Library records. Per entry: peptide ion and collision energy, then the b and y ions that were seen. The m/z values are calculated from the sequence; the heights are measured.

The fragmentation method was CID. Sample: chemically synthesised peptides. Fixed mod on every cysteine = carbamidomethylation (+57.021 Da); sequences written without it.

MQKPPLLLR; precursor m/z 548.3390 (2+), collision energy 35
{175.119, 2%} "y1"
{243.131, 6%} "b4^2"
{260.106, 25%} "b2"
{288.203, 1%} "y2"
{354.742, 4%} "y6^2"
{388.201, 5%} "b3"
{401.287, 2%} "y3"
{418.789, 20%} "y7^2"
{482.819, 2%} "y8^2"
{485.254, 1%} "b4"
{611.424, 4%} "y5"
{708.477, 100%} "y6"
{836.572, 22%} "y7"
{921.559, 2%} "b8"

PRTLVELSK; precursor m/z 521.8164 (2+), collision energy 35
{234.145, 21%} "y2"
{254.161, 6%} "b2"
{284.184, 2%} "b5^2"
{288.174, 100%} "y5^2"
{344.716, 2%} "y6^2"
{347.229, 28%} "y3"
{348.706, 7%} "b6^2"
{355.209, 2%} "b3"
{405.248, 8%} "b7^2"
{448.764, 4%} "b8^2"
{468.293, 16%} "b4"
{473.290, 4%} "y8^2"
{476.271, 11%} "y4"
{567.361, 20%} "b5"
{575.340, 4%} "y5"
{688.424, 3%} "y6"
{696.404, 70%} "b6"
{789.472, 11%} "y7"
{809.488, 62%} "b7"
{896.520, 34%} "b8"

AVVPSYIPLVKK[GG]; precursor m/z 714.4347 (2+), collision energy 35
{270.181, 2%} "b3"
{389.251, 2%} "y2"
{579.848, 100%} "y9^2"
{617.329, 2%} "b6"
{629.382, 22%} "y10^2"
{698.456, 15%} "y5"
{730.413, 3%} "b7"
{811.540, 4%} "y6"
{974.603, 2%} "y7"
{1061.635, 1%} "y8"
{1158.688, 16%} "y9"

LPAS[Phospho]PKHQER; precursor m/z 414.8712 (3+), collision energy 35
{175.119, 3%} "y1"
{211.144, 3%} "b2"
{285.143, 10%} "y4^2"
{337.667, 1%} "b6^2"
{397.717, 26%} "y6^2"
{406.197, 1%} "b7^2"
{432.220, 7%} "y3"
{481.216, 5%} "y7^2"
{516.735, 45%} "y8^2"
{534.747, 7%} "b9^2"
{565.261, 100%} "y9^2"
{569.279, 4%} "y4"
{674.327, 3%} "b6"

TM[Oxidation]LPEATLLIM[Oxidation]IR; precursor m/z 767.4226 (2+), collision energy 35
{249.090, 14%} "b2"
{288.203, 3%} "y2"
{362.174, 24%} "b3"
{435.238, 23%} "y3"
{548.323, 20%} "y4"
{586.839, 8%} "y10^2"
{588.270, 3%} "b5"
{643.381, 25%} "y11^2"
{659.307, 7%} "b6"
{661.407, 17%} "y5"
{774.491, 7%} "y6"
{873.439, 8%} "b8"
{875.538, 12%} "y7"
{946.575, 6%} "y8"
{986.523, 12%} "b9"
{1075.618, 3%} "y9"
{1099.607, 16%} "b10"
{1172.671, 100%} "y10"
{1246.642, 3%} "b11"
{1285.755, 17%} "y11"
{1359.726, 4%} "b12"

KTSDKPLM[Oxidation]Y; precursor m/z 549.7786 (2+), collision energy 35
{182.081, 4%} "y1"
{230.150, 6%} "b2"
{317.182, 2%} "b3"
{329.117, 14%} "y2"
{432.209, 31%} "b4"
{459.242, 53%} "b8^2"
{539.253, 31%} "y4"
{560.304, 20%} "b5"
{667.348, 27%} "y5"
{770.441, 18%} "b7"
{782.375, 8%} "y6"
{869.407, 53%} "y7"
{970.455, 100%} "y8"

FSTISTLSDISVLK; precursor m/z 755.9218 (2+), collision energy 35
{235.108, 2%} "b2"
{260.197, 7%} "y2"
{336.155, 4%} "b3"
{359.265, 6%} "y3"
{446.297, 24%} "y4"
{449.239, 10%} "b4"
{488.290, 2%} "y9^2"
{536.271, 4%} "b5"
{559.381, 14%} "y5"
{637.319, 4%} "b6"
{638.872, 6%} "y12^2"
{674.408, 28%} "y6"
{761.440, 63%} "y7"
{837.435, 3%} "b8"
{874.524, 39%} "y8"
{952.462, 5%} "b9"
{975.572, 42%} "y9"
{1062.604, 100%} "y10"
{1065.546, 8%} "b10"
{1152.578, 3%} "b11"
{1175.688, 13%} "y11"
{1251.647, 3%} "b12"
{1276.736, 7%} "y12"
{1363.768, 1%} "y13"
{1364.731, 4%} "b13"

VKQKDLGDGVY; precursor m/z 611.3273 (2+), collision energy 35
{182.081, 5%} "y1"
{228.171, 11%} "b2"
{281.150, 5%} "y2"
{338.171, 7%} "y3"
{356.229, 10%} "b3"
{356.721, 1%} "b6^2"
{385.232, 2%} "b7^2"
{433.716, 2%} "y8^2"
{442.745, 13%} "b8^2"
{453.198, 4%} "y4"
{471.256, 10%} "b9^2"
{484.324, 9%} "b4"
{497.746, 8%} "y9^2"
{510.219, 12%} "y5"
{520.790, 100%} "b10^2"
{561.793, 12%} "y10^2"
{599.351, 14%} "b5"
{623.304, 9%} "y6"
{712.435, 19%} "b6"
{738.330, 3%} "y7"
{769.457, 10%} "b7"
{866.425, 13%} "y8"
{884.484, 39%} "b8"
{941.505, 12%} "b9"
{994.484, 19%} "y9"
{1040.573, 5%} "b10"

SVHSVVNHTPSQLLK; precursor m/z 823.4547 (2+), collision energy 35
{260.197, 3%} "y2"
{324.167, 12%} "b3"
{373.281, 5%} "y3"
{393.740, 2%} "y7^2"
{411.199, 11%} "b4"
{501.340, 2%} "y4"
{510.267, 14%} "b5"
{573.289, 4%} "b11^2"
{588.372, 2%} "y5"
{609.336, 23%} "b6"
{637.318, 42%} "b12^2"
{661.875, 13%} "y12^2"
{685.424, 87%} "y6"
{693.860, 100%} "b13^2"
{723.378, 17%} "b7"
{730.404, 99%} "y13^2"
{750.402, 35%} "b14^2"
{779.939, 3%} "y14^2"
{786.472, 36%} "y7"
{860.437, 22%} "b8"
{923.531, 28%} "y8"
{961.485, 45%} "b9"
{1037.574, 50%} "y9"
{1058.538, 1%} "b10"
{1136.642, 59%} "y10"
{1145.570, 3%} "b11"
{1235.711, 15%} "y11"
{1273.628, 8%} "b12"
{1322.743, 26%} "y12"
{1386.712, 11%} "b13"
{1499.797, 5%} "b14"

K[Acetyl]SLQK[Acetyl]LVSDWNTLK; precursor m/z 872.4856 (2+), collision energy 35
{258.145, 1%} "b2"
{361.245, 3%} "y3"
{371.229, 5%} "b3"
{475.287, 7%} "y4"
{481.751, 4%} "y8^2"
{499.287, 9%} "b4"
{661.367, 18%} "y5"
{669.393, 13%} "b5"
{687.375, 2%} "y11^2"
{742.891, 4%} "b12^2"
{743.917, 7%} "y12^2"
{776.394, 17%} "y6"
{782.477, 17%} "b6"
{787.433, 1%} "y13^2"
{863.426, 100%} "y7"
{881.545, 13%} "b7"
{962.494, 43%} "y8"
{968.578, 6%} "b8"
{1075.578, 38%} "y9"
{1083.604, 9%} "b9"
{1245.684, 24%} "y10"
{1269.684, 5%} "b10"
{1373.742, 11%} "y11"
{1383.727, 3%} "b11"
{1484.774, 4%} "b12"
{1486.826, 6%} "y12"
{1573.858, 2%} "y13"
{1597.858, 5%} "b13"

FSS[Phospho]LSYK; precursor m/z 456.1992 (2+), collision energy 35
{147.113, 25%} "y1"
{235.108, 100%} "b2"
{255.650, 3%} "y4^2"
{310.176, 57%} "y2"
{339.149, 7%} "y5^2"
{382.665, 3%} "y6^2"
{397.208, 60%} "y3"
{402.106, 8%} "b3"
{510.292, 33%} "y4"
{515.190, 13%} "b4"
{602.222, 5%} "b5"
{677.291, 6%} "y5"
{764.323, 53%} "y6"
{765.286, 22%} "b6"

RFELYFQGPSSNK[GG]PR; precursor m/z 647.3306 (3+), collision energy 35
{217.113, 1%} "b3^2"
{257.658, 4%} "y3^2"
{272.172, 34%} "y2"
{304.177, 2%} "b2"
{314.680, 3%} "y4^2"
{355.187, 5%} "b5^2"
{358.196, 10%} "y5^2"
{401.712, 6%} "y6^2"
{428.721, 10%} "b6^2"
{433.219, 10%} "b3"
{450.238, 93%} "y7^2"
{478.749, 65%} "y8^2"
{492.751, 4%} "b7^2"
{514.310, 25%} "y3"
{521.261, 44%} "b8^2"
{542.778, 13%} "y9^2"
{546.303, 32%} "b4"
{613.304, 11%} "b10^2"
{616.313, 42%} "y10^2"
{628.353, 83%} "y4"
{656.820, 5%} "b11^2"
{697.844, 6%} "y11^2"
{709.367, 100%} "b5"
{715.385, 38%} "y5"
{754.386, 11%} "y12^2"
{802.417, 18%} "y6"
{818.908, 6%} "y13^2"
{834.910, 16%} "b13^2"
{856.435, 49%} "b6"
{892.442, 6%} "y14^2"
{899.469, 42%} "y7"
{956.491, 65%} "y8"
{984.494, 71%} "b7"
{1041.515, 40%} "b8"
{1084.549, 4%} "y9"
{1225.600, 3%} "b10"
{1231.618, 2%} "y10"
{1312.632, 1%} "b11"